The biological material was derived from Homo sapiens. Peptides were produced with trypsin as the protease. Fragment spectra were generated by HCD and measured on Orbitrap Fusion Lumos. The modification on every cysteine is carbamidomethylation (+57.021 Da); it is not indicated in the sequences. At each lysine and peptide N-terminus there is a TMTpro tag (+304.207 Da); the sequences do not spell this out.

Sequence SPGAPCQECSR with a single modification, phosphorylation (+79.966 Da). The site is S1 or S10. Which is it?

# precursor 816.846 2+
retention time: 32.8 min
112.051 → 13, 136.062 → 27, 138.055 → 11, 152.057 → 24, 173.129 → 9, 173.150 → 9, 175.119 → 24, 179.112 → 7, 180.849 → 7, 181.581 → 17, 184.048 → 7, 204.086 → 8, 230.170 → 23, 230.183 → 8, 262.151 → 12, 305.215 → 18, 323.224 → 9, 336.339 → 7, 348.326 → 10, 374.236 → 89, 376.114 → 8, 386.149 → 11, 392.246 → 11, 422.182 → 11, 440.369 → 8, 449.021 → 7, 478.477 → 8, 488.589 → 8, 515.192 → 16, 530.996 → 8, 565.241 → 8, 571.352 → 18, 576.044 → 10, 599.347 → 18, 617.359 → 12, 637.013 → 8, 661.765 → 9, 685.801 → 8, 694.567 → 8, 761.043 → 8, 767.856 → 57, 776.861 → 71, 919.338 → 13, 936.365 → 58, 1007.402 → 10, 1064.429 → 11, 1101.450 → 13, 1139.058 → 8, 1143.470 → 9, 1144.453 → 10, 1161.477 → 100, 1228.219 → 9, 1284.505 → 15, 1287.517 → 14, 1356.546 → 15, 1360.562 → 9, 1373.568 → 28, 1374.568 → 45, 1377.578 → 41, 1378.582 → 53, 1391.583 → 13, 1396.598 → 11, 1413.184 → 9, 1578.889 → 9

What is seen for y2 at 262.151, y7 at 936.365 and y10 at 1161.477 fits S1 and does not fit S10. The modified site is S1, giving S[Phospho]PGAPCQECSR.

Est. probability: 99%
Annotation: 175.12: y1, 262.15: y2, 305.22: whole tag, 386.15: internal-PCQ, 422.18: y3, 515.19: internal-PCQE, 599.35: b4-H3PO4, 767.86: precursor-H3PO4++, 919.34: y7-NH3, 936.37: y7, 1007.40: y8, 1064.43: y9, 1143.47: y10-H2O, 1144.45: y10-NH3, 1161.48: y10